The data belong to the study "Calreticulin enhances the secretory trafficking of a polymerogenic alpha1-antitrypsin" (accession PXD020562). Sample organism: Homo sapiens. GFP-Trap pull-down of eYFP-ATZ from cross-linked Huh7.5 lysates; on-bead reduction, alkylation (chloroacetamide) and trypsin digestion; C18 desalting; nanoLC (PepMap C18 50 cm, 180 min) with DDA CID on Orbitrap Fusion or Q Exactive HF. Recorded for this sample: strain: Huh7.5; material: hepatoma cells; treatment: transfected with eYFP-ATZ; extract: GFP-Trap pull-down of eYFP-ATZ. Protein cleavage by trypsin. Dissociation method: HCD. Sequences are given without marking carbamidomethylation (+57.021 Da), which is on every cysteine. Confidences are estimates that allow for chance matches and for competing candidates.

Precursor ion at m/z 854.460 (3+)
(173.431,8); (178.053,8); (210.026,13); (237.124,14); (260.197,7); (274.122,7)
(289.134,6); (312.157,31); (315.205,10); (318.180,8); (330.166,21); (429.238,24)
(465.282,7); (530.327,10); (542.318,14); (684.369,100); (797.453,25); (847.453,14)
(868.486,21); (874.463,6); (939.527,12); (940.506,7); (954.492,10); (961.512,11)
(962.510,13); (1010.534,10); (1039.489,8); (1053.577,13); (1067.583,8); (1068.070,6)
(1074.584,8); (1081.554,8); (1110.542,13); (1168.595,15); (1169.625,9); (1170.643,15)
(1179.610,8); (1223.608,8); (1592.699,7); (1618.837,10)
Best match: DTIVLLCKPEPELNAAIPSANPAK (very likely, 90%)
PTMs: only the fixed ones
Chemical formula: C113H189N29O36S
Share of listed intensity explained: 60%
Bond coverage: 11 of 23
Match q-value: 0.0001
Taxon: Homo sapiens
Peak assignments:
(173.431,8) = none; (178.053,8) = none; (210.026,13) = none; (237.124,14) = none; (260.197,7) = none; (274.122,7) = int. LC
(289.134,6) = int. CK; (312.157,31) = b3-18; (315.205,10) = y3; (318.180,8) = none; (330.166,21) = b3; (429.238,24) = b4
(465.282,7) = none; (530.327,10) = none; (542.318,14) = b5; (684.369,100) = y7; (797.453,25) = y8; (847.453,14) = b15^2
(868.486,21) = y9; (874.463,6) = b16-17^2; (939.527,12) = y10; (940.506,7) = none; (954.492,10) = none; (961.512,11) = none
(962.510,13) = none; (1010.534,10) = y19^2; (1039.489,8) = none; (1053.577,13) = y11; (1067.583,8) = none; (1068.070,6) = none
(1074.584,8) = none; (1081.554,8) = none; (1110.542,13) = none; (1168.595,15) = none; (1169.625,9) = b10; (1170.643,15) = none
(1179.610,8) = none; (1223.608,8) = none; (1592.699,7) = none; (1618.837,10) = y16